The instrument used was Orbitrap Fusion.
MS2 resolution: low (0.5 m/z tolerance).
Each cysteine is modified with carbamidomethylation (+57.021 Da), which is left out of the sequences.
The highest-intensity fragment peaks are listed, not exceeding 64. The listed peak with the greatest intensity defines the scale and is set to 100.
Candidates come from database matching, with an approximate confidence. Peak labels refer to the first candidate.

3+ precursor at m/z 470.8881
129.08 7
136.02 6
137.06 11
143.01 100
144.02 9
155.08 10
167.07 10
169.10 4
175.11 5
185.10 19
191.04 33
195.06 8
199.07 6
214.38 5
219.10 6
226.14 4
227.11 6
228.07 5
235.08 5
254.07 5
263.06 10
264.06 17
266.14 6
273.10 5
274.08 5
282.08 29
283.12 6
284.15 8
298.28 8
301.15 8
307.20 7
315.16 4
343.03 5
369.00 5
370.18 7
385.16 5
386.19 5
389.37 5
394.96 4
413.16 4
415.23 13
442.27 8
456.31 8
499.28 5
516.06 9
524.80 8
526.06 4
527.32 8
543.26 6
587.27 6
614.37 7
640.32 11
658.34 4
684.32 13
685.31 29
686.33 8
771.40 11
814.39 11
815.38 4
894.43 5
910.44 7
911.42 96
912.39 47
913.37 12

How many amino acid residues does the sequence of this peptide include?
13 residues in total.

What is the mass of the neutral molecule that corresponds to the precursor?
From (m/z − 1.00728) × 3 we get 1409.642 Da.

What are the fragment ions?
mz,ion
185.10,y(1) +R[+10.0083]
284.15,y(2) +V
143.01,y(2)²⁺
415.23,y(3) +M
543.26,y(4) +Q
614.37,y(5) +A
685.31,y(6) +A
814.39,y(7) +E
911.42,y(8) +P
456.31,y(8)²⁺
524.80,y(9)²⁺ +H
219.10,b(2) +SM
167.07,y(1)-H2O
266.14,y(2)-H2O
894.43,y(8)-NH3
191.04,a(2)
686.33,y(6)+i
815.38,y(7)+i
912.39,y(8)+i

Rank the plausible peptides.
SMSGHPEAAQMVR[+10.0083]
ID confidence: 99%

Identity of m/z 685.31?
The peak at m/z 685.31 is assigned to y(6), which represents the last 6 residues (AAQMVR), charge 1+.

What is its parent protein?
Cytoskeleton-associated protein 5 (CKAP5, Q14008), residues 1469 to 1481.

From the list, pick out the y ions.
y1, y2, y3, y4, y5, y6, y7, y8 and y9.